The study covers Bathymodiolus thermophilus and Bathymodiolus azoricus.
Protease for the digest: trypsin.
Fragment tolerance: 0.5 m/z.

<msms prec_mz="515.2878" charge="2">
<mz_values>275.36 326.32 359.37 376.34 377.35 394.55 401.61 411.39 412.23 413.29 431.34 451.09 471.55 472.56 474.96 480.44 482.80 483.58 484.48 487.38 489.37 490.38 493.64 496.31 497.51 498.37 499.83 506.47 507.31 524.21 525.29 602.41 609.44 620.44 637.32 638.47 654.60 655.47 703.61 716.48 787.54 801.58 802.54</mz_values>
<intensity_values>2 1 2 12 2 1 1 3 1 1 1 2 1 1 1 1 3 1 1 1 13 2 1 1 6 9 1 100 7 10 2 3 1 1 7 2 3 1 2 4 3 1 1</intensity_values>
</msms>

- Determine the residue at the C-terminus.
  It is lysine (K).

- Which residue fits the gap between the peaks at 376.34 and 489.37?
  The observed gap, 113.03, agrees with the residue mass of leucine or isoleucine (L/I), 113.08.

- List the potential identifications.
  QNANLITQK
Match confidence: 0.99

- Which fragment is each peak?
  376.34: y3, 489.37: y4, 602.41: y5, 716.48: y6, 787.54: y7, 654.60: b6, 524.21: b5-NH3, 637.32: b6-NH3, 506.47: p-H2O^2, 377.35: y3 13C, 490.38: y4 13C, 525.29: b5-NH3 13C, 638.47: b6-NH3 13C, 655.47: b6 13C

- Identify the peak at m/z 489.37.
  m/z: 489.37 | Ion: y4 | Description: the last 4 residues (ITQK), charge 1+

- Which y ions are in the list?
  y3, y4, y5, y6 and y7.